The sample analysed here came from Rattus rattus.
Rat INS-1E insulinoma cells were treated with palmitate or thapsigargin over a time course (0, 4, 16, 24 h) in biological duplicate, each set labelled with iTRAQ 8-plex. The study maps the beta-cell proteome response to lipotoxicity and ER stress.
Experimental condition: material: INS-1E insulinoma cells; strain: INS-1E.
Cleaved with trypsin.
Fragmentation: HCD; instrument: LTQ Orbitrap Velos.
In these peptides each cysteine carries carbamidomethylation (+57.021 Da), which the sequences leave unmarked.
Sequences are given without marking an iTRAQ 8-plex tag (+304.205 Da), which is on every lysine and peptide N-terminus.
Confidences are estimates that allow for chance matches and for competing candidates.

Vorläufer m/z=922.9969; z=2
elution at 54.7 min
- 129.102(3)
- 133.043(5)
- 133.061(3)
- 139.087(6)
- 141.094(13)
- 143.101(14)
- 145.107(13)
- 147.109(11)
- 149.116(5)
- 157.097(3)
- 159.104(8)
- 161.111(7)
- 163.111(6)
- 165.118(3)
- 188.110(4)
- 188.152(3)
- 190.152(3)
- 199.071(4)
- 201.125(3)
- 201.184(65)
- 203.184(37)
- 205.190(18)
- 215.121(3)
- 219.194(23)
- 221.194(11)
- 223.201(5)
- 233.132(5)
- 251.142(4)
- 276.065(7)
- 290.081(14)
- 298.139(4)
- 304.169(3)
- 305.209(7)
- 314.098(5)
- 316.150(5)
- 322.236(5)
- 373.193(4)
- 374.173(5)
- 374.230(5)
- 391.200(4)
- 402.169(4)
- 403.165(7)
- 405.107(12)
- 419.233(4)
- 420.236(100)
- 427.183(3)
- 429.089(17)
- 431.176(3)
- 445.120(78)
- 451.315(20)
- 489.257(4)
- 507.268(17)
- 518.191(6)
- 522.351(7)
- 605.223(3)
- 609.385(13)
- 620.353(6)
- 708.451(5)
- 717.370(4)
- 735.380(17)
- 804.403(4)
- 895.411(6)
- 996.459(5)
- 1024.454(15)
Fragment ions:
* 451.315 = y(1)
* 522.351 = y(2)
* 609.385 = y(3)
* 708.451 = y(4)
* 420.236 = b(1)
* 507.268 = b(2)
* 620.353 = b(3)
* 735.380 = b(4)
* 895.411 = b(5)
* 1024.454 = b(6)
* 489.257 = b(2)-H2O
* 717.370 = b(4)-H2O
* 996.459 = a(6)
* 298.139 = internal SLD-H2O
* 316.150 = internal SLD
* 403.165 = internal CEI
* 405.107 = internal DCE
* 518.191 = internal LDCE
* 133.043 = C(cam) immonium
* 305.209 = tag ion
Ranked matches: {"N(deam)SLDCEIVSAK": "99%"}
Modified residues: deamidation on N1 | Error: -1.0 ppm | Bonds covered: 10 of 10 | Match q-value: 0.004 | Measured neutral mass: 1843.979 Da | Stretches of unproven order: none